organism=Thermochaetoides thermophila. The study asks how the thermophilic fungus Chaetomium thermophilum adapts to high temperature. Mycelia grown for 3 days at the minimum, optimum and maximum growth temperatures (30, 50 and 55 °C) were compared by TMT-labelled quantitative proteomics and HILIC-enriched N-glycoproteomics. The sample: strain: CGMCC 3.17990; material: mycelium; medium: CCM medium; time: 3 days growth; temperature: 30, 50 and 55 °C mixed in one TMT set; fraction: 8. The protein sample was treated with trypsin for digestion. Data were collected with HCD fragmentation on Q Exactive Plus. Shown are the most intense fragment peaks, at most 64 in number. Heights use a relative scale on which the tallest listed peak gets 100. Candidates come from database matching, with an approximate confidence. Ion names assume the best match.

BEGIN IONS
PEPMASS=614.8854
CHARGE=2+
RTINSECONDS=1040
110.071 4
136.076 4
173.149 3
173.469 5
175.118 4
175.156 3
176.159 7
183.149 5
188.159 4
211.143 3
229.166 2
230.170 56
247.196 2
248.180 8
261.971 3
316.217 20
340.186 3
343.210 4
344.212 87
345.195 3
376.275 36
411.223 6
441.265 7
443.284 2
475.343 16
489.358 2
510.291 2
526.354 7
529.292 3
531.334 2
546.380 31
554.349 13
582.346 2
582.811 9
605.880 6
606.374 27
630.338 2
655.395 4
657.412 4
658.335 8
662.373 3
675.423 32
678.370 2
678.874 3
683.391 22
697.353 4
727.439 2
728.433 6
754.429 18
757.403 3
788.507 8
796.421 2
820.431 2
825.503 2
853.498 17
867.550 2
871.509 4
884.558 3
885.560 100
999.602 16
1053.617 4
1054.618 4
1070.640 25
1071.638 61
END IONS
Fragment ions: 885.560 (y6), 344.212 (b1), 230.170 (whole tag), 376.275 (y1), 675.423 (y4), 546.380 (y3), 606.374 (parent-NH3++), 683.391 (b4), 316.217 (a1), 754.429 (b5), 853.498 (b6), 475.343 (y2), 554.349 (b3), 788.507 (y5), 441.265 (b2), 526.354 (a3), 605.880 (parent-H2O++), 411.223 (internal PIEA), 183.149 (internal PI-CO), 657.412 (y4-H2O), 655.395 (a4), 340.186 (internal PIE), 211.143 (internal PI), 443.284 (y6++), 510.291 (internal PIEAV), 867.550 (y6-H2O), 825.503 (a6)
Sequence: (tmt)-NPIEAVK(tmt) [99%]
Molecular formula: C50[13C]8H99N11[15N]2O15
Theoretical neutral mass: 1227.7593 Da
Precursor mass error: -2.5 ppm
Intensity explained: 70%
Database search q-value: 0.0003
From protein: Calnexin-like protein (CTHT_0053590, G0SBH4)
Organism: Chaetomium thermophilum
Order taken from the database: none